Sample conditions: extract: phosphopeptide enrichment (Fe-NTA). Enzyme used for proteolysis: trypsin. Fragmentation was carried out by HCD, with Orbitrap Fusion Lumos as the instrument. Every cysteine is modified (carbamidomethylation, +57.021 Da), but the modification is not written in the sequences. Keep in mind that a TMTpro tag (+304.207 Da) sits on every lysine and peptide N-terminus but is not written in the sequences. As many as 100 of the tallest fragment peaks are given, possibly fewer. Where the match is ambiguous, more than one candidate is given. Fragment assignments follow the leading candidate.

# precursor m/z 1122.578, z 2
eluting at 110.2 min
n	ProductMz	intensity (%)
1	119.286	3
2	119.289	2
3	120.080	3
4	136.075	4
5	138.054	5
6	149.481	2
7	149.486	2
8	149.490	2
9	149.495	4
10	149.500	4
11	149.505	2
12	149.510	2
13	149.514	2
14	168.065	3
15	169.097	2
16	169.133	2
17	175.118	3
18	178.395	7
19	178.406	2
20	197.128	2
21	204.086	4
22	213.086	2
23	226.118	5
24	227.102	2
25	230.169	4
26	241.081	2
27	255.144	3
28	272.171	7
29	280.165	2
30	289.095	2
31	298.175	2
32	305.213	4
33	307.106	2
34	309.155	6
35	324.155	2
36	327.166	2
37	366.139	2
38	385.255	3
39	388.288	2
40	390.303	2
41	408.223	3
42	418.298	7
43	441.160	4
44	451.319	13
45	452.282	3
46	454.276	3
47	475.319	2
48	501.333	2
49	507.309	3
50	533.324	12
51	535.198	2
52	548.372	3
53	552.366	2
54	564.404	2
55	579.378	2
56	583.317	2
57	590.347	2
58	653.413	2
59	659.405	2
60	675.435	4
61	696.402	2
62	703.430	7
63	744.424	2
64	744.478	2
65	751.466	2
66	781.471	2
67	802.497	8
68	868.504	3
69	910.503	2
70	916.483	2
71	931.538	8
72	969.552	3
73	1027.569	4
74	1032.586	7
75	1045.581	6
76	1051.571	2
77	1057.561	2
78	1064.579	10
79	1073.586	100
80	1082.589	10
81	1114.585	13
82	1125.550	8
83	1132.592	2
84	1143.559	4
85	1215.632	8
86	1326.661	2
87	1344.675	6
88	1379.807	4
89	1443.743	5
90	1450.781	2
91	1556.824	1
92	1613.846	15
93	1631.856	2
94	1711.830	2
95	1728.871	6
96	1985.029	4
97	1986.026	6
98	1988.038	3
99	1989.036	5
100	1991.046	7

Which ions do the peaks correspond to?
175.118 -> y1 +R, 272.171 -> y2 +P, 385.255 -> y3 +L, 1711.830 -> y15, 418.298 -> b1 +L, 533.324 -> b2 +D, 590.347 -> b3 +G, 703.430 -> b4 +L, 802.497 -> b5 +V, 931.538 -> b6 +E, 1032.586 -> b7 +T, 1450.781 -> b11, 255.144 -> y2-NH3, 454.276 -> y4-H3PO4, 583.317 -> y5-H3PO4, 696.402 -> y6-H3PO4, 916.483 -> y8-H3PO4, 1114.585 -> y10-H3PO4, 1215.632 -> y11-H3PO4, 1344.675 -> y12-H3PO4, 1443.743 -> y13-H3PO4, 1556.824 -> y14-H3PO4, 1613.846 -> y15-H3PO4, 1728.871 -> y16-H3PO4, 390.303 -> a1, 675.435 -> a4, 1073.586 -> precursor-H3PO4++, 136.075 -> imm(Y), 305.213 -> intact tag

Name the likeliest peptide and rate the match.
LDGLVETPTGYIES(+79.97)LPR (99%)